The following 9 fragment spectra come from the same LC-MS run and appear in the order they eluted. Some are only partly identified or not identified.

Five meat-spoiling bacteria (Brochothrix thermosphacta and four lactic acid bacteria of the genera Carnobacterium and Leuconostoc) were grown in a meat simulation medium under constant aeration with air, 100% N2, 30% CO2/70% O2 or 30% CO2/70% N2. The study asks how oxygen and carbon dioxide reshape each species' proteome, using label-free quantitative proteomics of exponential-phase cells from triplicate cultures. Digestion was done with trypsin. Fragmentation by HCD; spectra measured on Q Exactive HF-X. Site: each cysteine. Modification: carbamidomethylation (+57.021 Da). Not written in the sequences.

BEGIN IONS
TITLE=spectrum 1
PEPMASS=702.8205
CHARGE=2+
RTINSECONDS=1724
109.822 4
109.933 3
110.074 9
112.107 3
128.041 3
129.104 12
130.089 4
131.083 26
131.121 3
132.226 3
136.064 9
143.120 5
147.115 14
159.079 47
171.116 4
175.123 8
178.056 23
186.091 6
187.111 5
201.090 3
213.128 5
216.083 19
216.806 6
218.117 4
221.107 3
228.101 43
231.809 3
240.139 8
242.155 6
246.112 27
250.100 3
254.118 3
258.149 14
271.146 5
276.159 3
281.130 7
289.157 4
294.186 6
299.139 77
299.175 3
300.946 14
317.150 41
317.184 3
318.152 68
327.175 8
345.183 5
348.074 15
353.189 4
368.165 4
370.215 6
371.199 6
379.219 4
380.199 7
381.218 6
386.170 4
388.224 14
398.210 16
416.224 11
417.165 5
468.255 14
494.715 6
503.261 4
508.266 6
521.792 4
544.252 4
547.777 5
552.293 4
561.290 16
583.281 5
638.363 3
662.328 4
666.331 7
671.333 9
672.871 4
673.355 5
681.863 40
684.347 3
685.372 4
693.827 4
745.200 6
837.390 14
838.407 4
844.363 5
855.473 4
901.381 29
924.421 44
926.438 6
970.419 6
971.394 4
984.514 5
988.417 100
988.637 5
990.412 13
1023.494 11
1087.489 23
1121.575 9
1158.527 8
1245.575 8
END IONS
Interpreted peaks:
| m/z | ion |
|---|---|
| 147.115 | y(1) |
| 294.186 | y(2) |
| 381.218 | y(3) |
| 468.255 | y(4) |
| 583.281 | y(5) |
| 844.363 | y(7) |
| 901.381 | y(8) |
| 988.417 | y(9) |
| 494.715 | y(9)²⁺ |
| 1087.489 | y(10) |
| 544.252 | y(10)²⁺ |
| 1158.527 | y(11) |
| 159.079 | b(2) |
| 246.112 | b(3) |
| 317.150 | b(4) |
| 416.224 | b(5) |
| 129.104 | y(1)-H2O |
| 130.089 | y(1)-NH3 |
| 837.390 | y(8)-CH4SO |
| 924.421 | y(9)-CH4SO |
| 971.394 | y(9)-NH3 |
| 1023.494 | y(10)-CH4SO |
| 228.101 | b(3)-H2O |
| 299.139 | b(4)-H2O |
| 398.210 | b(5)-H2O |
| 131.083 | a(2) |
| 218.117 | a(3) |
| 289.157 | a(4) |
| 388.224 | a(5) |
| 143.120 | internal-AV-CO |
| 171.116 | internal-AV |
| 187.111 | internal-VS |
| 240.139 | internal-SAV-H2O |
| 258.149 | internal-SAV |
| 345.183 | internal-SAVS |
Call: SASAVSGNM(+15.99)DSSFK picked at isotope +1
Assignment confidence: 99%
Molecular formula: C56H90N16O24S | Protein's organism: Carnobacterium maltaromaticum

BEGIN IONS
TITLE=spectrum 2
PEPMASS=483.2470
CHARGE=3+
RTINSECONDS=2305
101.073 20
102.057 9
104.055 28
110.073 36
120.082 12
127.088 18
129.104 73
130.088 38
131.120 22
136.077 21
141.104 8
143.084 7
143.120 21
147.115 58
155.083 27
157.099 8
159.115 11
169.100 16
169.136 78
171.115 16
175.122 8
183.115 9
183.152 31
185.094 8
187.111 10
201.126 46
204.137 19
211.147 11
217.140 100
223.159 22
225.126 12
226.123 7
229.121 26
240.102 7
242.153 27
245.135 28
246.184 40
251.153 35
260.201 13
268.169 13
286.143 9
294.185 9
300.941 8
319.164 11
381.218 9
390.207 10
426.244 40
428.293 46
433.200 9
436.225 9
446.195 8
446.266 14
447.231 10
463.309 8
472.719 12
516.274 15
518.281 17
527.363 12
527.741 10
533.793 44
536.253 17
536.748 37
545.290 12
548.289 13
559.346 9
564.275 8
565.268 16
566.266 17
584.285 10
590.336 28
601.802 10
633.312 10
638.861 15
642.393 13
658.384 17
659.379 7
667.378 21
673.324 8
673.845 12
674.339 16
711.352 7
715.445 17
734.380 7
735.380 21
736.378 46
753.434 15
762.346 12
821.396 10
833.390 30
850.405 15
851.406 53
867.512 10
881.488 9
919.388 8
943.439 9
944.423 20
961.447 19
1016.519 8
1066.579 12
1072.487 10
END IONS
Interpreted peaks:
| m/z | ion |
|---|---|
| 147.115 | y(1) |
| 294.185 | y(2) |
| 381.218 | y(3) |
| 518.281 | y(4) |
| 633.312 | y(5) |
| 762.346 | y(6) |
| 833.390 | y(7) |
| 961.447 | y(8) |
| 601.802 | y(10)²⁺ |
| 245.135 | b(2) |
| 129.104 | y(1)-H2O |
| 130.088 | y(1)-NH3 |
| 943.439 | y(8)-H2O |
| 944.423 | y(8)-NH3 |
| 472.719 | y(8)-NH3²⁺ |
| 1072.487 | y(9)-NH3 |
| 536.253 | y(9)-H2O²⁺ |
| 536.748 | y(9)-NH3²⁺ |
| 217.140 | a(2) |
| 101.073 | immonium Q |
| 102.057 | immonium E |
| 104.055 | immonium M |
| 110.073 | immonium H |
| 120.082 | immonium F |
Call: IMLQQAEDHSFK picked at isotope +1
Assignment confidence: 99%
Molecular formula: C63H99N17O20S | Protein's organism: Carnobacterium maltaromaticum

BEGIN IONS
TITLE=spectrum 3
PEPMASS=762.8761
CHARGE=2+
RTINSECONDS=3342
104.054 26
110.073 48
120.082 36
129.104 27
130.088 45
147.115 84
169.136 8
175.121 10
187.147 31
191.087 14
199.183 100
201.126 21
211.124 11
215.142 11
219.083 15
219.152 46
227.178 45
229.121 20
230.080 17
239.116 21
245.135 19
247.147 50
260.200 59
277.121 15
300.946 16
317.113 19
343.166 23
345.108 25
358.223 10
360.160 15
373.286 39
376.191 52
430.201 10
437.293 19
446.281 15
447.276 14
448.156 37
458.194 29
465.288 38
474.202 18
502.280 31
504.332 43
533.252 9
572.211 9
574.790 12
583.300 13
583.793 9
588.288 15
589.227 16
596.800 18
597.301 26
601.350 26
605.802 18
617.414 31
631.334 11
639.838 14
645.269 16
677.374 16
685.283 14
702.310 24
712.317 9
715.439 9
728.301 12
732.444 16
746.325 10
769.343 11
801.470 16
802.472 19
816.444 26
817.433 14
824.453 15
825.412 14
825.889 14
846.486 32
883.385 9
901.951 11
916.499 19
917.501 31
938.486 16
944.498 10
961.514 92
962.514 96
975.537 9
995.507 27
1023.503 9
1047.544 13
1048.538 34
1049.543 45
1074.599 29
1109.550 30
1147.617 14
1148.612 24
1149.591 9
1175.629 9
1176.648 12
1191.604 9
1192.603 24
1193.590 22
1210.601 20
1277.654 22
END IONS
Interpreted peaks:
| m/z | ion |
|---|---|
| 147.115 | y(1) |
| 260.200 | y(2) |
| 446.281 | y(3) |
| 817.433 | y(6) |
| 1192.603 | y(9) |
| 219.083 | b(2) |
| 448.156 | b(4) |
| 129.104 | y(1)-H2O |
| 130.088 | y(1)-NH3 |
| 191.087 | a(2) |
| 104.054 | immonium M |
| 120.082 | immonium F |
Call: MSNDIFN(+0.98)QQWLK
Assignment confidence: 45%
Next best: MSNDIFNQQ(+0.98)WLK, 15%; MSNDIFNQ(+0.98)QWLK, 15%; MSNDIFNQQWLK picked at isotope +1, 10%; other, 15%
Protein's organism: Carnobacterium maltaromaticum

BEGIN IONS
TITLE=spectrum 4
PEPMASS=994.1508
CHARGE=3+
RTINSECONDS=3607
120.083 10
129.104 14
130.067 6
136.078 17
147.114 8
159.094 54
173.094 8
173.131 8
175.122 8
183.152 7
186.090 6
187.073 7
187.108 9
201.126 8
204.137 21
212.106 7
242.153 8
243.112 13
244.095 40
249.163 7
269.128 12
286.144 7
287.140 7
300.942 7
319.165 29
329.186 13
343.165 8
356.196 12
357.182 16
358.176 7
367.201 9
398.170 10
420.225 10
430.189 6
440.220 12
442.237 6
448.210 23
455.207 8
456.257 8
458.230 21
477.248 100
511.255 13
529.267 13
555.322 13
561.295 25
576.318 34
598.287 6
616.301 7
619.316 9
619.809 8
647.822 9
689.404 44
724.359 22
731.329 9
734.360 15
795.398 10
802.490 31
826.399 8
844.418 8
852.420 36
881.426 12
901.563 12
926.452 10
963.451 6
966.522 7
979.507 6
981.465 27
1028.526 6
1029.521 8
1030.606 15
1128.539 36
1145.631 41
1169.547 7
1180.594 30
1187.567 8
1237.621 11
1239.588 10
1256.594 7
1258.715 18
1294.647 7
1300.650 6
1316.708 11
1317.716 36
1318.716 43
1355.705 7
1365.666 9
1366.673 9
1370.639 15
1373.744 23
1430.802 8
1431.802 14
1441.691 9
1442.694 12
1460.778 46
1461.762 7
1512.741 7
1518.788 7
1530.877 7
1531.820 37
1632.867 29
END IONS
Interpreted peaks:
| m/z | ion |
|---|---|
| 147.114 | y(1) |
| 204.137 | y(2) |
| 319.165 | y(3) |
| 448.210 | y(4) |
| 561.295 | y(5) |
| 724.359 | y(6) |
| 795.398 | y(7) |
| 852.420 | y(8) |
| 981.465 | y(9) |
| 1128.539 | y(10) |
| 1256.594 | y(11) |
| 1370.639 | y(12) |
| 201.126 | b(2) |
| 734.360 | b(6) |
| 881.426 | b(7) |
| 1180.594 | b(9) |
| 1237.621 | b(10) |
| 1294.647 | b(11) |
| 647.822 | b(11)²⁺ |
| 1365.666 | b(12) |
| 129.104 | y(1)-H2O |
| 187.108 | y(2)-NH3 |
| 963.451 | y(9)-H2O |
| 173.131 | a(2) |
| 186.090 | internal-GGA |
| 287.140 | internal-GGAT |
| 358.176 | internal-TAAN |
| 120.083 | immonium F |
| 136.078 | immonium Y |
| 159.094 | immonium W |
| 1366.673 | b(12) M+1 |
Call: SIFRDDFLWGGATAANQFEGAYLEDGK picked at isotope +2
Assignment confidence: 98%
Molecular formula: C135H192N34O43 | Protein's organism: Carnobacterium maltaromaticum

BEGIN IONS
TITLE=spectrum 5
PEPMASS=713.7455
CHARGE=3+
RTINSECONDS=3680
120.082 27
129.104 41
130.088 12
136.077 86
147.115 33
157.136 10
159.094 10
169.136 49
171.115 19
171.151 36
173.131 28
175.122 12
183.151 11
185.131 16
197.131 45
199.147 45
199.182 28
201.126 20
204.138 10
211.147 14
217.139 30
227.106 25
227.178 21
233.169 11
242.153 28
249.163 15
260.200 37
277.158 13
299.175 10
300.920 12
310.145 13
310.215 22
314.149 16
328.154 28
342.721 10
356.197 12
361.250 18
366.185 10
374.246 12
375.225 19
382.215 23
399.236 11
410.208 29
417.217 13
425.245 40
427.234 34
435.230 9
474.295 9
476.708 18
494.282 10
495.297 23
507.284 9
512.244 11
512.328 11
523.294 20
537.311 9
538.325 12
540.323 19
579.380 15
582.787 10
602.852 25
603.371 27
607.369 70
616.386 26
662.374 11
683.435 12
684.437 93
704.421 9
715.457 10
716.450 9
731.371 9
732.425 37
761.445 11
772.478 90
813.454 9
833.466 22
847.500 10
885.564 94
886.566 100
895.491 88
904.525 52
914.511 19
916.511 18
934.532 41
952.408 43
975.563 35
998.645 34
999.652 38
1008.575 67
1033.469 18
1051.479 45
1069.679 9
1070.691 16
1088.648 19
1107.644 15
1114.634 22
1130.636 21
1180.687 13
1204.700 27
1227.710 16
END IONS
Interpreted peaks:
| m/z | ion |
|---|---|
| 147.115 | y(1) |
| 260.200 | y(2) |
| 361.250 | y(3) |
| 732.425 | y(6) |
| 895.491 | y(7) |
| 1008.575 | y(8) |
| 1107.644 | y(9) |
| 1204.700 | y(10) |
| 602.852 | y(10)²⁺ |
| 494.282 | b(4) |
| 607.369 | b(5) |
| 704.421 | b(6) |
| 833.466 | b(7) |
| 1130.636 | b(10) |
| 129.104 | y(1)-H2O |
| 130.088 | y(1)-NH3 |
| 916.511 | b(8)-H2O |
| 507.284 | b(9)-H2O²⁺ |
| 310.145 | internal-PET-H2O |
| 310.215 | internal-PVL |
| 328.154 | internal-PET |
| 366.185 | internal-FAF |
| 731.371 | internal-PVLYEE |
| 120.082 | immonium F |
| 136.077 | immonium Y |
Call: KFAFIPETPVLYEELTLK picked at isotope +1
Assignment confidence: 99%
Molecular formula: C104H160N20O28 | Protein's organism: Carnobacterium maltaromaticum

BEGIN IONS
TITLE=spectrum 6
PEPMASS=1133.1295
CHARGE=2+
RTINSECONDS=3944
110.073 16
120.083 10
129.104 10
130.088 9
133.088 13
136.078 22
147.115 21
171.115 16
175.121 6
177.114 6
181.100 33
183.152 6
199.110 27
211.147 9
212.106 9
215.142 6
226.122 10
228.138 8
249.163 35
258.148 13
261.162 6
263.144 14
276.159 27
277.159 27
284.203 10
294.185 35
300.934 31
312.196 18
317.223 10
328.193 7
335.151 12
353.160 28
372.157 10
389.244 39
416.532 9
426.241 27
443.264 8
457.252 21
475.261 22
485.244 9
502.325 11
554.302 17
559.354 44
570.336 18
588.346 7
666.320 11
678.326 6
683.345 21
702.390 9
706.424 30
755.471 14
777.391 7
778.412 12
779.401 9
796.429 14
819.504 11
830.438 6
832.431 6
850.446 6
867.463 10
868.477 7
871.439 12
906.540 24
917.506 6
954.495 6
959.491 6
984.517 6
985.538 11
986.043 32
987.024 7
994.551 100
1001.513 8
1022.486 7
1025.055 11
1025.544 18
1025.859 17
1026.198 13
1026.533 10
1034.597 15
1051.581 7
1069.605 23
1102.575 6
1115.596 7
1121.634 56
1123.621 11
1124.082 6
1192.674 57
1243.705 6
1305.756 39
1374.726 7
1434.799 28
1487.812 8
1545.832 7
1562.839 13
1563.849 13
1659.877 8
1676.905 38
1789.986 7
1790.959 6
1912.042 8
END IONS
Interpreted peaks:
| m/z | ion |
|---|---|
| 147.115 | y(1) |
| 276.159 | y(2) |
| 389.244 | y(3) |
| 502.325 | y(4) |
| 559.354 | y(5) |
| 706.424 | y(6) |
| 819.504 | y(7) |
| 906.540 | y(8) |
| 1034.597 | y(9) |
| 1121.634 | y(10) |
| 1192.674 | y(11) |
| 1305.756 | y(12) |
| 1434.799 | y(13) |
| 1562.839 | y(14) |
| 1676.905 | y(15) |
| 1789.986 | y(16) |
| 994.551 | y(18)²⁺ |
| 277.159 | b(2) |
| 475.261 | b(4) |
| 588.346 | b(5) |
| 702.390 | b(6) |
| 830.438 | b(7) |
| 959.491 | b(8) |
| 129.104 | y(1)-H2O |
| 130.088 | y(1)-NH3 |
| 258.148 | y(2)-H2O |
| 1545.832 | y(14)-NH3 |
| 1659.877 | y(15)-NH3 |
| 985.538 | y(18)-H2O²⁺ |
| 986.043 | y(18)-NH3²⁺ |
| 457.252 | b(4)-H2O |
| 570.336 | b(5)-H2O |
| 249.163 | a(2) |
| 1123.621 | p-H2O²⁺ |
| 171.115 | internal-GL |
| 181.100 | internal-PT-H2O |
| 183.152 | internal-LP-CO |
| 199.110 | internal-PT |
| 211.147 | internal-LP |
| 215.142 | internal-TI |
| 228.138 | internal-IN |
| 261.162 | internal-LF |
| 284.203 | internal-GLI |
| 294.185 | internal-LPT-H2O |
| 312.196 | internal-LPT |
| 372.157 | internal-NQE |
| 426.241 | internal-PTIN |
| 485.244 | internal-INQE |
| 554.302 | internal-PTINQ |
| 683.345 | internal-PTINQE |
| 120.083 | immonium F |
| 136.078 | immonium Y |
| 1563.849 | y(14) M+1 |
Call: YLPTINQELASQSLFGLIEK picked at isotope +1
Assignment confidence: 99%
Molecular formula: C104H166N24O32 | Protein's organism: Carnobacterium maltaromaticum

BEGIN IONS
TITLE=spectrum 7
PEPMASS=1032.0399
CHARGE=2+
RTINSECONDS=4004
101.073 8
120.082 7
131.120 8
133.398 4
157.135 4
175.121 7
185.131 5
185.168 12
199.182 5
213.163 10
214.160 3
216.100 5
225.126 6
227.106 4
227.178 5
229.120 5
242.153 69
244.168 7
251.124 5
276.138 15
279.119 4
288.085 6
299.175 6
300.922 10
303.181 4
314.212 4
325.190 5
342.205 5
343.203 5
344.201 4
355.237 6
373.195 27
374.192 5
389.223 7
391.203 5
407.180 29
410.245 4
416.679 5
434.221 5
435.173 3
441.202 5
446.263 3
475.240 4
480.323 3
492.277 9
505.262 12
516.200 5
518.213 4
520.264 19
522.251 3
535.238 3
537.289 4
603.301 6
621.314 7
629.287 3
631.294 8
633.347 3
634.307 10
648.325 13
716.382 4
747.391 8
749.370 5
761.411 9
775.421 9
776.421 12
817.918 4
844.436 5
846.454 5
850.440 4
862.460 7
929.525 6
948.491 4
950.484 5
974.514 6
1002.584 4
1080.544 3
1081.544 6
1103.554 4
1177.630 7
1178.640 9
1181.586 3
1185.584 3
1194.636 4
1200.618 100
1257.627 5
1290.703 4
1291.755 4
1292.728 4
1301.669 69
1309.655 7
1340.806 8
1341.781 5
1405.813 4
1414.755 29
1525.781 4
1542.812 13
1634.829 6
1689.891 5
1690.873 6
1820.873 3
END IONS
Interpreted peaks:
| m/z | ion |
|---|---|
| 175.121 | y(1) |
| 303.181 | y(2) |
| 434.221 | y(3) |
| 505.262 | y(4) |
| 634.307 | y(5) |
| 747.391 | y(6) |
| 846.454 | y(7) |
| 974.514 | y(8) |
| 1200.618 | y(10) |
| 1301.669 | y(11) |
| 1414.755 | y(12) |
| 1542.812 | y(13) |
| 1689.891 | y(14) |
| 242.153 | b(2) |
| 373.195 | b(3) |
| 520.264 | b(4) |
| 648.325 | b(5) |
| 761.411 | b(6) |
| 862.460 | b(7) |
| 1525.781 | y(13)-NH3 |
| 225.126 | b(2)-NH3 |
| 631.294 | b(5)-NH3 |
| 214.160 | a(2) |
| 185.168 | internal-VI-CO |
| 213.163 | internal-VI |
| 227.106 | internal-PE |
| 251.124 | internal-MF-CO |
| 276.138 | internal-FQ |
| 279.119 | internal-MF |
| 325.190 | internal-QIT-H2O |
| 342.205 | internal-VIE |
| 343.203 | internal-QIT |
| 389.223 | internal-FQI |
| 407.180 | internal-QMF |
| 535.238 | internal-QMFQ |
| 101.073 | immonium Q |
| 120.082 | immonium F |
Call: LQMFQITPEQVIEAMQR picked at isotope +1
Assignment confidence: 99%
Molecular formula: C90H148N24O27S2 | Protein's organism: Carnobacterium maltaromaticum

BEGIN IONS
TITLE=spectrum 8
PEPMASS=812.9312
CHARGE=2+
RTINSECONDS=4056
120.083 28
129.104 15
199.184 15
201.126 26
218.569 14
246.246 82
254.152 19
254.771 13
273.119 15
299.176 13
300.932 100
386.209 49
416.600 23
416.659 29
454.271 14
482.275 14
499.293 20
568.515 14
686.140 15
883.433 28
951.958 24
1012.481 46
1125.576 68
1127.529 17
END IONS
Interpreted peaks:
| m/z | ion |
|---|---|
| 883.433 | y(7) |
| 1012.481 | y(8) |
| 1125.576 | y(9) |
| 201.126 | b(2) |
| 386.209 | b(4) |
| 499.293 | b(5) |
| 129.104 | y(1)-H2O |
| 254.152 | b(3)-H2O |
| 299.176 | internal-ANI |
| 120.083 | immonium F |
Call: LSANIIEMTEDFLK picked at isotope +1
Assignment confidence: 90%
Molecular formula: C72H118N16O24S | Protein's organism: Carnobacterium maltaromaticum

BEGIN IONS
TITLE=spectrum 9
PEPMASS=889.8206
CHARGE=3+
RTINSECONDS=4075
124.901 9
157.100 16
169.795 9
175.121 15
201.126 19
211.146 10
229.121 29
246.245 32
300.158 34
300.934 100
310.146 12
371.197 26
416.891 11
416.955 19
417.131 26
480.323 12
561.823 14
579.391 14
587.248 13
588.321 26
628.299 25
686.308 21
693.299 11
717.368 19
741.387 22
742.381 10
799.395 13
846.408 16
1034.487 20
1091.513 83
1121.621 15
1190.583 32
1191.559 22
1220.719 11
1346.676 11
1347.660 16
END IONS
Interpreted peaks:
| m/z | ion |
|---|---|
| 175.121 | y(1) |
| 588.321 | y(5) |
| 717.368 | y(6) |
| 846.408 | y(7) |
| 1034.487 | y(9) |
| 1091.513 | y(10) |
| 1190.583 | y(11) |
| 1346.676 | y(13) |
| 229.121 | b(2) |
| 300.158 | b(3) |
| 371.197 | b(4) |
| 628.299 | b(6) |
| 741.387 | b(7) |
| 1121.621 | b(11) |
| 1220.719 | b(12) |
| 201.126 | a(2) |
| 157.100 | internal-GV |
| 211.146 | internal-IP |
| 480.323 | internal-PILGV |
| 579.391 | internal-PILGVV |
Call: DLAAQEIPILGVVGVVGSTEEGQIDR picked at isotope +2
Assignment confidence: 99%
Molecular formula: C115H193N31O41 | Protein's organism: Carnobacterium maltaromaticum